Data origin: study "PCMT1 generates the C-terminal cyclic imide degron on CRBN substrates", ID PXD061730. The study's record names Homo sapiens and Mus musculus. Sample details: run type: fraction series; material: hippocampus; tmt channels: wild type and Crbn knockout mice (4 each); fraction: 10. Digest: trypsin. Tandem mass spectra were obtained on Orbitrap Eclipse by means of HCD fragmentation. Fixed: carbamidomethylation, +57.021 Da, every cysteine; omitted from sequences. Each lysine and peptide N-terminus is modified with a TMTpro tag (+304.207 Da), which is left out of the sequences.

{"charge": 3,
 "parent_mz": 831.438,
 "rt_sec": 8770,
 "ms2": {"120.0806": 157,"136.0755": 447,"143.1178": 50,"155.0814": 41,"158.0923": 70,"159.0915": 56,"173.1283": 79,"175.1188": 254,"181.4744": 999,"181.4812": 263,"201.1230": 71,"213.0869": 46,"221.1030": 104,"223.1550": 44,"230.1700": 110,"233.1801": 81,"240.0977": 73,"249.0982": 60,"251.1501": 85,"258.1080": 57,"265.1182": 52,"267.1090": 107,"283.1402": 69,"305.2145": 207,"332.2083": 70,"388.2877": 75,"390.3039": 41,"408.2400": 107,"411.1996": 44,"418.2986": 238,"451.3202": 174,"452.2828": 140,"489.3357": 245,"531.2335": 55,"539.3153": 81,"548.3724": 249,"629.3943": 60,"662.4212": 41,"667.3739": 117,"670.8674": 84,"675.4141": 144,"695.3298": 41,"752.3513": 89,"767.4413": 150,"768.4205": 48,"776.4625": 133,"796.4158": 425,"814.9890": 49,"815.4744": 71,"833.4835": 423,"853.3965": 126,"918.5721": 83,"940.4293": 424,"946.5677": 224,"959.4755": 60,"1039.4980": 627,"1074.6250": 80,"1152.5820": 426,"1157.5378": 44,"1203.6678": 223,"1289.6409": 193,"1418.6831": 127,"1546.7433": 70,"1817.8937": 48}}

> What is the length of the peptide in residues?
19 residues in total.

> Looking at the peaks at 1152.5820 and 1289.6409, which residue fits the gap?
Spacing 137.0589 -> histidine (H), residue mass 137.0589.

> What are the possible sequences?
#1 LAWTGIQEHLVSTGFNQMR | 99%

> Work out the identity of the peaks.
175.1188 -> y1, 695.3298 -> y5, 752.3513 -> y6, 853.3965 -> y7, 940.4293 -> y8, 1039.4980 -> y9, 1152.5820 -> y10, 1289.6409 -> y11, 1418.6831 -> y12, 1546.7433 -> y13, 1817.8937 -> y16, 418.2986 -> b1, 489.3357 -> b2, 675.4141 -> b3, 776.4625 -> b4, 833.4835 -> b5, 946.5677 -> b6, 1074.6250 -> b7, 1203.6678 -> b8, 670.8674 -> b9(2+), 158.0923 -> y1-17, 531.2335 -> y4-17, 815.4744 -> b5-18, 390.3039 -> a1, 918.5721 -> a6, 223.1550 -> internal HL-28, 240.0977 -> internal QE-18, 249.0982 -> internal EH-18, 251.1501 -> internal HL, 258.1080 -> internal QE, 267.1090 -> internal EH, 120.0806 -> Imm-F, 159.0915 -> Imm-W, 305.2145 -> tag ion

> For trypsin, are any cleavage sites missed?
No, none.